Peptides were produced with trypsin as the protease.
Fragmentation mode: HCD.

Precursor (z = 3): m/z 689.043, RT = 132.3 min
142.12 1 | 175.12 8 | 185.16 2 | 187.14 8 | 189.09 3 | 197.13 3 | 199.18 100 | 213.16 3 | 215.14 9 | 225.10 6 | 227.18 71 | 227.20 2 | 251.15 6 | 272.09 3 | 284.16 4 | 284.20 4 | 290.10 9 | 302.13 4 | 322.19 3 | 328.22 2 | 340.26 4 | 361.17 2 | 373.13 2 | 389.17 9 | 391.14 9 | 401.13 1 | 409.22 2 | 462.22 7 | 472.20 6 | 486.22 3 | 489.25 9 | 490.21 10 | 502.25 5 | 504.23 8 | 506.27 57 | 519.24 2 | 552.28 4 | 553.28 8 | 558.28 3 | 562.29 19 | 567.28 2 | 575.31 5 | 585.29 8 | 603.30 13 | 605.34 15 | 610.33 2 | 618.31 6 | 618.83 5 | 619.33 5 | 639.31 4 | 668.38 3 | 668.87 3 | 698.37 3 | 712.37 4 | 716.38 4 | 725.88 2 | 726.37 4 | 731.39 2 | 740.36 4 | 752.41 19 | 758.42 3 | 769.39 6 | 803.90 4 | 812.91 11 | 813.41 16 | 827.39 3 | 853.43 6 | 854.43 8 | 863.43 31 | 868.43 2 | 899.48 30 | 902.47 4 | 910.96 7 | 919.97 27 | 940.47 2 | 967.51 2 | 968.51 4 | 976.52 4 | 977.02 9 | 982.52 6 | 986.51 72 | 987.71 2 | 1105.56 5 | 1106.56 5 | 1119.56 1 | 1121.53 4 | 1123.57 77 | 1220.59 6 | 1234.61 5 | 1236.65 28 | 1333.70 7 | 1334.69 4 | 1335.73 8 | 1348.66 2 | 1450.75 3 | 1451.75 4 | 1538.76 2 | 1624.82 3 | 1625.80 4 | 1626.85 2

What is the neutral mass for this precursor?
2064.107 Da, which is the difference m/z − 1.00728 multiplied by 3.

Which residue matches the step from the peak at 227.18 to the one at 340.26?
A gap of 113.08 fits leucine or isoleucine (L/I), residue mass 113.08.

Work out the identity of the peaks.
175.12: y1+ +R, 322.19: y2+ +F, 409.22: y3+ +S, 506.27: y4+ +P, 605.34: y5+ +V, 752.41: y6+ +F, 899.48: y7+ +F, 986.51: y8+ +S, 1123.57: y9+ +H, 562.29: y9++, 1236.65: y10+ +I, 618.83: y10++, 1335.73: y11+ +V, 1450.75: y12+ +D, 725.88: y12++, 769.39: y13++ +S, 1624.82: y14+ +S, 812.91: y14++, 863.43: y15++ +T, 919.97: y16++ +L, 976.52: y17++ +L, 227.18: b2+ +IL, 340.26: b3+ +L, 489.25: y4-NH3+, 968.51: y8-H2O+, 1105.56: y9-H2O+, 553.28: y9-H2O++, 803.90: y14-H2O++, 854.43: y15-H2O++, 910.96: y16-H2O++, 967.51: y17-H2O++, 199.18: a2+, 185.16: internal-VI-CO, 187.14: internal-LT-CO, 189.09: internal-TS, 197.13: internal-VP, 213.16: internal-VI, 215.14: internal-LT, 225.10: internal-HS, 251.15: internal-IH, 272.09: internal-SSD-H2O, 284.16: internal-VPS, 290.10: internal-SSD, 302.13: internal-SDV, 328.22: internal-LLT, 389.17: internal-SSDV, 391.14: internal-TSSD, 519.24: internal-HSFF, 813.41: y14++ isotope, 977.02: y17++ isotope, 1106.56: y9-H2O+ isotope, 1451.75: y12+ isotope

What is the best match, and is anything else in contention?
1. ILLTSSDVIHSFFVPSFR, 0.99

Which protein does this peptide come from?
Cytochrome c oxidase subunit 2 (AZI85_11405, A0A150WCA8, Bdellovibrio bacteriovorus), residues 140 to 157; the same sequence is also encoded elsewhere (other genes: 2).

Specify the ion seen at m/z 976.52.
The peak at m/z 976.52 is the ion y17++, which here means the last 17 residues (LLTSSDVIHSFFVPSFR), charge 2+.

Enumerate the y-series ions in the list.
y1, y2, y3, y4, y5, y6, y7, y8, y9, y10, y11, y12, y13, y14, y15, y16 and y17.

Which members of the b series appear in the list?
b2 and b3.